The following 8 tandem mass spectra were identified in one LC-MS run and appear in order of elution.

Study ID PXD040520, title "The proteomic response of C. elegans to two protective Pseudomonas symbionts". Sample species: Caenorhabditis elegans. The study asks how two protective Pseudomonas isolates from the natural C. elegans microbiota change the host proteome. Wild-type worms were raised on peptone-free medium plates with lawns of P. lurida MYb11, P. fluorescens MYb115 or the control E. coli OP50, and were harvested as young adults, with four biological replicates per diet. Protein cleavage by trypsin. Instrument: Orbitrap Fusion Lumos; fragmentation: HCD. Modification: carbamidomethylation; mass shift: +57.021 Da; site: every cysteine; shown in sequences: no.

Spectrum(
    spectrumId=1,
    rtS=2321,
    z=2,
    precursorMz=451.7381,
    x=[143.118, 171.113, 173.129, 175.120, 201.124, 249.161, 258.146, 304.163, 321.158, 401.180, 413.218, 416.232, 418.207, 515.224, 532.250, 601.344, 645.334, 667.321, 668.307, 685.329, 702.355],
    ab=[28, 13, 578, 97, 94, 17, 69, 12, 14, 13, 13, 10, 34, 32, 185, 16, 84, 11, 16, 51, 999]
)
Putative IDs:
* SLGLNNER (very strong, 99%)
Interpreted peaks: 175.120 y1+ | 304.163 y2+ | 418.207 y3+ | 532.250 y4+ | 645.334 y5+ | 702.355 y6+ | 201.124 b2+ | 258.146 b3+ | 401.180 y3-NH3+ | 515.224 y4-NH3+ | 685.329 y6-NH3+ | 173.129 a2+ | 143.118 internal-LG-CO | 171.113 internal-LG

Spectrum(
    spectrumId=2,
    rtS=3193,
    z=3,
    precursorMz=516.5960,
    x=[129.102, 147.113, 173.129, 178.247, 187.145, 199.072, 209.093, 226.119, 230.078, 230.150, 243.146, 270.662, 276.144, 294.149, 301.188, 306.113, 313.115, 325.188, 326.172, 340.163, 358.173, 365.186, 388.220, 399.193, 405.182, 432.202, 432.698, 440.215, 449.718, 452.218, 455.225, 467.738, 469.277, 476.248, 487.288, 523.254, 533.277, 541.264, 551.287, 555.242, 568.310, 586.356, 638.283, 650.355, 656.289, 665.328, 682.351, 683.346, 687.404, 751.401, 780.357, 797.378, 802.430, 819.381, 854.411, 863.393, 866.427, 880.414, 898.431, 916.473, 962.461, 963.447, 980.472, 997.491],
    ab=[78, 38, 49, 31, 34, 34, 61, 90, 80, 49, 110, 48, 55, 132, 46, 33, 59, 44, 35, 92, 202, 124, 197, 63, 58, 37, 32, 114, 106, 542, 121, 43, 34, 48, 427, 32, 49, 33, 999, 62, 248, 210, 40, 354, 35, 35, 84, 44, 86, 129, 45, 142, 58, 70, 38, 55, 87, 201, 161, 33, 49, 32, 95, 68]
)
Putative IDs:
* NKDPLNDTVVSAM[Oxidation]K (very strong, 99%)
Interpreted peaks: 147.113 y1+ | 294.149 y2+ | 365.186 y3+ | 452.218 y4+ | 551.287 y5+ | 276.144 y5++ | 650.355 y6+ | 751.401 y7+ | 866.427 y8+ | 980.472 y9+ | 243.146 b2+ | 358.173 b3+ | 455.225 b4+ | 568.310 b5+ | 682.351 b6+ | 797.378 b7+ | 399.193 b7++ | 898.431 b8+ | 449.718 b8++ | 997.491 b9+ | 129.102 y1-H2O+ | 230.150 y2-CH4SO+ | 301.188 y3-CH4SO+ | 388.220 y4-CH4SO+ | 487.288 y5-CH4SO+ | 533.277 y5-H2O+ | 586.356 y6-CH4SO+ | 687.404 y7-CH4SO+ | 802.430 y8-CH4SO+ | 916.473 y9-CH4SO+ | 962.461 y9-H2O+ | 963.447 y9-NH3+ | 226.119 b2-NH3+ | 340.163 b3-H2O+ | 665.328 b6-NH3+ | 780.357 b7-NH3+ | 880.414 b8-H2O+ | 230.078 internal-ND | 306.113 internal-SAM[Oxidation] | 325.188 internal-PLN | 326.172 internal-DPL | 405.182 internal-VSAM[Oxidation] | 440.215 internal-DPLN | 541.264 internal-PLNDT

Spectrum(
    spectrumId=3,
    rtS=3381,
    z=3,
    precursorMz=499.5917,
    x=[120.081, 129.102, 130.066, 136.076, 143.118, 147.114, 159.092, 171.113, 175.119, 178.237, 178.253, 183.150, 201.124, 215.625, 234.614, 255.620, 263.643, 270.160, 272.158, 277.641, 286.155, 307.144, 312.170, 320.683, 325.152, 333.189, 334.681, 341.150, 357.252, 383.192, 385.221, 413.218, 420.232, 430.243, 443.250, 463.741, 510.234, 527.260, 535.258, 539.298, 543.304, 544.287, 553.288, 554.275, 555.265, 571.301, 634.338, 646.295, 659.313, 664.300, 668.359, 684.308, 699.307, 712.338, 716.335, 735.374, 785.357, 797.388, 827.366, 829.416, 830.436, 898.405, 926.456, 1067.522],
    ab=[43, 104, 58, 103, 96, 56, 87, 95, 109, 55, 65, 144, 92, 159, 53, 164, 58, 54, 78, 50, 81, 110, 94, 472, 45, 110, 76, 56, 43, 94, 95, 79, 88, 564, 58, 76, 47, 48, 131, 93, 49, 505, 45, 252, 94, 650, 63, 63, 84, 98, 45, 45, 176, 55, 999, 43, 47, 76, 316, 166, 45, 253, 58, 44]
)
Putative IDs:
* KQQWPIGDNPSAR (very strong, 99%)
Interpreted peaks: 175.119 y1+ | 333.189 y3+ | 430.243 y4+ | 215.625 y4++ | 544.287 y5+ | 659.313 y6+ | 716.335 y7+ | 829.416 y8+ | 463.741 y9++ | 385.221 b3+ | 571.301 b4+ | 286.155 b4++ | 668.359 b5+ | 334.681 b5++ | 1067.522 b9+ | 413.218 y4-NH3+ | 527.260 y5-NH3+ | 263.643 y5-H2O++ | 699.307 y7-NH3+ | 120.081 b2-H2O++ | 553.288 b4-H2O+ | 554.275 b4-NH3+ | 277.641 b4-NH3++ | 543.304 a4+ | 143.118 internal-IG-CO | 171.113 internal-IG | 383.192 internal-PIGD | 159.092 Imm-W

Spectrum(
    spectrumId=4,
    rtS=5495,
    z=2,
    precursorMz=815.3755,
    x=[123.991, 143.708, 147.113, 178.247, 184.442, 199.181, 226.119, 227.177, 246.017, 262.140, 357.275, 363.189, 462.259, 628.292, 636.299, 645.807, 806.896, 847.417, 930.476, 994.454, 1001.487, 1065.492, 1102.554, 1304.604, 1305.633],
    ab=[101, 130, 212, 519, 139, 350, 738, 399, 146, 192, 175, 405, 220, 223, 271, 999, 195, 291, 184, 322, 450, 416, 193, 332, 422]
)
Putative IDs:
* [Gln->pyro-Glu]-QDLPQAM[Oxidation]NAAEVTDK (very strong, 99%)
Interpreted peaks: 147.113 y1+ | 262.140 y2+ | 363.189 y3+ | 462.259 y4+ | 847.417 y8+ | 994.454 y9+ | 1065.492 y10+ | 645.807 y12++ | 636.299 b6+ | 1001.487 y10-CH4SO+ | 226.119 internal-PQ

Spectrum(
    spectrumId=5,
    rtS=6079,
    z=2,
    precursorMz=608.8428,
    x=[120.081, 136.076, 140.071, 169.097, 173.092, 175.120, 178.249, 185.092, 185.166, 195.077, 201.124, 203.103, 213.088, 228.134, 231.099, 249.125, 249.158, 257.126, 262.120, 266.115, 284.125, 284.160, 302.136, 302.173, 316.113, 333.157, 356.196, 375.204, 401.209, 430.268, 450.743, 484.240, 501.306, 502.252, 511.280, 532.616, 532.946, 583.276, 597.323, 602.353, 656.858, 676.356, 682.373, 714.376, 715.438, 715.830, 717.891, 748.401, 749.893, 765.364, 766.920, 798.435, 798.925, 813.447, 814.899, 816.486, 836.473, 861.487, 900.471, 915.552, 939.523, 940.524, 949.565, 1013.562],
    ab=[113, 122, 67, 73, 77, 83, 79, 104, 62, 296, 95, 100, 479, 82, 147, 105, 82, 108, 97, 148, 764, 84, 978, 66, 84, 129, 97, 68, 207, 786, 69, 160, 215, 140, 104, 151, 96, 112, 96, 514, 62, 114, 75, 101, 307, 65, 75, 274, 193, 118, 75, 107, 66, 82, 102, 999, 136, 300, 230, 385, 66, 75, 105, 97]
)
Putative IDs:
* [Acetyl]-STAVTITAPSVK (very strong, 99%)
Interpreted peaks: 430.268 y4+ | 501.306 y5+ | 602.353 y6+ | 715.438 y7+ | 816.486 y8+ | 915.552 y9+ | 231.099 b2+ | 302.136 b3+ | 401.209 b4+ | 502.252 b5+ | 213.088 b2-H2O+ | 284.125 b3-H2O+ | 484.240 b5-H2O+ | 597.323 b6-H2O+ | 203.103 a2+ | 169.097 internal-AP | 173.092 internal-TA | 185.092 internal-PS | 201.124 internal-VT | 284.160 internal-PSV

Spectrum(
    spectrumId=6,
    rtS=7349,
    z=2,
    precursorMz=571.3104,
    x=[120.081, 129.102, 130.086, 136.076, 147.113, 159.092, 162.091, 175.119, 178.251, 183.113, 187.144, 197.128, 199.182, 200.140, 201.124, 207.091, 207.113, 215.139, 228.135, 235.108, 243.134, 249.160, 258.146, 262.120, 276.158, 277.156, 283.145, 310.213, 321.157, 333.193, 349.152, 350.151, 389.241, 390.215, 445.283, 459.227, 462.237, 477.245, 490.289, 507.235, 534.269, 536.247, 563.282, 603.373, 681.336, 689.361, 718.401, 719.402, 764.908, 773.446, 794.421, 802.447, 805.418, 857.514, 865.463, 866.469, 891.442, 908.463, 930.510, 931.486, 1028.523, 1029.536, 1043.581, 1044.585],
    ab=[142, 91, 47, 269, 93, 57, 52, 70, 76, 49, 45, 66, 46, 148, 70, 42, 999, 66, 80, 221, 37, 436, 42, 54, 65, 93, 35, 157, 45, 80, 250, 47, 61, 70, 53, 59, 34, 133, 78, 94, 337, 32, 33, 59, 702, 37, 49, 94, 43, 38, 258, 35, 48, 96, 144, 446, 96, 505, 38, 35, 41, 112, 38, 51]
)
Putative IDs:
* LYFDITLEK (very strong, 99%)
Interpreted peaks: 147.113 y1+ | 276.158 y2+ | 389.241 y3+ | 490.289 y4+ | 603.373 y5+ | 718.401 y6+ | 865.463 y7+ | 277.156 b2+ | 866.469 b7+ | 129.102 y1-H2O+ | 130.086 y1-NH3+ | 258.146 y2-H2O+ | 249.160 a2+ | 120.081 Imm-F | 136.076 Imm-Y
Another precursor seems to contribute: SFNIFGSGWK (2+, m/z 571.79): 235.108 b2+ | 333.193 y2+ | 349.152 b3+ | 390.215 y3+ | 462.237 b4+ | 477.245 y4+ | 534.269 y5+ | 681.336 y6+ | 794.421 y7+ | 908.463 y8+

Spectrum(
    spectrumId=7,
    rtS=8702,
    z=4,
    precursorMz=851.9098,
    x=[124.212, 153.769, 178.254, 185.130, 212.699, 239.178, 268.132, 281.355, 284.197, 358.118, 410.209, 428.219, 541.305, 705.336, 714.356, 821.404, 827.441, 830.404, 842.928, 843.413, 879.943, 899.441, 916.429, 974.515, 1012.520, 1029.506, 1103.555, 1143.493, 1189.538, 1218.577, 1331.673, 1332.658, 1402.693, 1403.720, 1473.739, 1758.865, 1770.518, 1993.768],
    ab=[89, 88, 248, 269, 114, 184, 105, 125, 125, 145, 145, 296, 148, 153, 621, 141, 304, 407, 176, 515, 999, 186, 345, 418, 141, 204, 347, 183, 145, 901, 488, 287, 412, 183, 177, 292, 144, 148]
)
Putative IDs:
* IAVTDSEEALCNTEIPSTAAIDEFISSEHVR (strong, 90%)
Interpreted peaks: 714.356 y6+ | 827.441 y7+ | 974.515 y8+ | 1103.555 y9+ | 1218.577 y10+ | 1331.673 y11+ | 1402.693 y12+ | 1473.739 y13+ | 1758.865 y16+ | 879.943 y16++ | 830.404 y22+++ | 185.130 b2+ | 284.197 b3+ | 916.429 b9+ | 1029.506 b10+ | 1189.538 b11+

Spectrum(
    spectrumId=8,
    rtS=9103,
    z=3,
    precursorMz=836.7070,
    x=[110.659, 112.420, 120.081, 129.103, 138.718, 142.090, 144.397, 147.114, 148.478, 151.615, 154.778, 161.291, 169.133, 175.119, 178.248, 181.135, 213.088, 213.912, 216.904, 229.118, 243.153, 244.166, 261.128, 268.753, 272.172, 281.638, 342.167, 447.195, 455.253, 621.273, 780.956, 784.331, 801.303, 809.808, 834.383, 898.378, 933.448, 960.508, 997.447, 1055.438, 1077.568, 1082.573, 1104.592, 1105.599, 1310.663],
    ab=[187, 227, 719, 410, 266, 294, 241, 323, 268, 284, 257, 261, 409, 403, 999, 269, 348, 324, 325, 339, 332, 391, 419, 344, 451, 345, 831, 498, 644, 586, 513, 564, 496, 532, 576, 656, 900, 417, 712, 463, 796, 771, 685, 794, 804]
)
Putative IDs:
* M[Oxidation]IDAMGFGTDIETIVNYDSM[Oxidation]PR (strong, 90%)
Interpreted peaks: 175.119 y1+ | 272.172 y2+ | 621.273 y5+ | 784.331 y6+ | 898.378 y7+ | 997.447 y8+ | 261.128 b2+ | 447.195 b4+ | 1055.438 b10+ | 834.383 y7-CH4SO+ | 933.448 y8-CH4SO+ | 120.081 Imm-F